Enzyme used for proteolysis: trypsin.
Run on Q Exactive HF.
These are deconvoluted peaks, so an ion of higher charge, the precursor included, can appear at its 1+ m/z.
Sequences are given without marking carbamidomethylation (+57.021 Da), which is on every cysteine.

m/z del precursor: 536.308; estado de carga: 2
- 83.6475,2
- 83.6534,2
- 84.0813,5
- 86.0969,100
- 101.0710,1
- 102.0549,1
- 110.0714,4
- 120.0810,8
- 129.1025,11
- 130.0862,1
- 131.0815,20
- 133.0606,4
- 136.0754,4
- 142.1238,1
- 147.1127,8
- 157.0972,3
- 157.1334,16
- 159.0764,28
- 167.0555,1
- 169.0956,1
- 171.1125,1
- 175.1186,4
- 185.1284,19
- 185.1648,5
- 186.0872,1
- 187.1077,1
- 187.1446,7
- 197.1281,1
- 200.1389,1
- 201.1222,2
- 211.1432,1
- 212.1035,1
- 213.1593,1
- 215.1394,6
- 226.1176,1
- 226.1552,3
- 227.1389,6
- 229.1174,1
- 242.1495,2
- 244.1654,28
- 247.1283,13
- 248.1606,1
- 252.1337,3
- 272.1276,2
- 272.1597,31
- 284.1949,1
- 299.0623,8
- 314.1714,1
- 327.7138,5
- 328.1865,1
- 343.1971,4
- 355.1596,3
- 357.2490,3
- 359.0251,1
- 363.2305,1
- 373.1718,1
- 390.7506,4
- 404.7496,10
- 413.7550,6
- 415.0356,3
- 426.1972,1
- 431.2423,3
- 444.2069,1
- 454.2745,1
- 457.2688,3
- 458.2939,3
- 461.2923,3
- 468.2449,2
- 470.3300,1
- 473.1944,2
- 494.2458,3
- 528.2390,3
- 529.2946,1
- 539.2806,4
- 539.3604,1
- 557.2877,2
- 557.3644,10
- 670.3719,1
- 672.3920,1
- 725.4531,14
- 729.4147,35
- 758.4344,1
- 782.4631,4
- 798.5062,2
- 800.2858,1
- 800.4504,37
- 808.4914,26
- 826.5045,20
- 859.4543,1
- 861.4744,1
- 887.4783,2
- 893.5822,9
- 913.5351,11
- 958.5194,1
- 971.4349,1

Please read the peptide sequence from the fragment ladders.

The precursor is at m/z 536.308, its charge is 2+, and its neutral mass is 1070.601 Da.

In the y series, reading runs from the C-terminus and begins at water plus a proton (19.018):
y1 147.1127: +128.0949 = K
y2 244.1654: +97.0527 = P
y3 357.2490: +113.0836 = L/I
y4 458.2939: +101.0449 = T
y5 557.3644: +99.0705 = V
y6 672.3920: +115.0276 = D
y7 729.4147: +57.0227 = G
y8 800.4504: +71.0357 = A
y9 913.5351: +113.0847 = L/I
Gap between the last y ion and the whole peptide (MH+): 158.07 = possibly A + S, or G + T

Reading from the N-terminal end, the b series starts at a proton (1.007):
b2 159.0764: +158.0691 = possibly A + S, or G + T
b3 272.1597: +113.0833 = L/I
b4 343.1971: +71.0374 = A

From these steps alone: [gap 158.0691]LAGDVTLPK. Read L as L or I.

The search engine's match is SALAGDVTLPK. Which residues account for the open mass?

SA weighs 158.069, for the gap of 158.0691.
The whole peptide comes to 1070.597 Da, against 1070.601 measured.

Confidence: 99%
Fragment assignments: 147.1127: y1, 244.1654: y2, 357.2490: y3, 458.2939: y4, 557.3644: y5, 672.3920: y6, 729.4147: y7, 800.4504: y8, 913.5351: y9, 457.2688: y9^2, 159.0764: b2, 272.1597: b3, 343.1971: b4, 129.1025: y1-H2O, 130.0862: y1-NH3, 226.1552: y2-H2O, 227.1389: y2-NH3, 539.3604: y5-H2O, 328.1865: y6-NH3^2, 131.0815: a2, 157.1334: int AL-CO, 185.1284: int AL, 187.1446: int TL-CO, 197.1281: int TL-H2O, 201.1222: int VT, 211.1432: int LP, 215.1394: int TL, 242.1495: int LAG, 373.1718: int GDVT, 84.0813: imm. K-NH3, 86.0969: imm. L/I